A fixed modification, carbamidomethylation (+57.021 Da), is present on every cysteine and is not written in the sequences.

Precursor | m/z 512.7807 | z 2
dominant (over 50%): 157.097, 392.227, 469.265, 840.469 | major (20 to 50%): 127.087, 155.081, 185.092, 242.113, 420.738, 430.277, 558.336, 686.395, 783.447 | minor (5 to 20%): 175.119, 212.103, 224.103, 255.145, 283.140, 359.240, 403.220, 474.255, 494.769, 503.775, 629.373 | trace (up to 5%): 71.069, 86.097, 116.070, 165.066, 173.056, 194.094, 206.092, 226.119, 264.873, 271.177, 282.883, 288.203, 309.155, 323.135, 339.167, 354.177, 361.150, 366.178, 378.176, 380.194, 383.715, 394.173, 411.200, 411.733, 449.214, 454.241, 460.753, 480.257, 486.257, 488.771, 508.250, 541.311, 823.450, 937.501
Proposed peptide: SPGPGAQAALR
Reliability: 0.99
PTMs: none | Molecular formula: C43H73N15O14 | Theoretical neutral mass: 1023.5461 Da | Mass error: +0.7 ppm | Share of listed intensity explained: 90% | Bonds covered: 10 of 10 | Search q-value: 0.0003 | Precursor neutral mass: 1023.547 Da
Explained peaks:
- 86.097: imm. L/I
- 127.087: internal-PG-CO
- 155.081: internal-PG
- 157.097: a2
- 175.119: y1
- 185.092: b2
- 212.103: internal-GPG
- 224.103: b3-H2O
- 226.119: internal-PGA
- 242.113: b3
- 271.177: y2-NH3
- 283.140: internal-GPGA
- 288.203: y2
- 309.155: internal-PGPG
- 339.167: b4
- 354.177: internal-PGAQ
- 359.240: y3
- 378.176: b5-H2O
- 380.194: internal-PGPGA
- 383.715: y8-NH3^2
- 392.227: y8^2
- 420.738: y9^2
- 430.277: y4
- 449.214: b6-H2O
- 460.753: y10-NH3^2
- 469.265: y10^2
- 503.775: precursor-H2O^2
- 508.250: internal-PGPGAQ
- 541.311: y5-NH3
- 558.336: y5
- 629.373: y6
- 686.395: y7
- 783.447: y8
- 823.450: y9-NH3
- 840.469: y9

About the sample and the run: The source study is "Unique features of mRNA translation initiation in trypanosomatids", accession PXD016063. Organisms in this study: Leishmania tarentolae and Trypanosoma cruzi strain CL Brener. Digestion protease: trypsin. Source instrument: Q Exactive.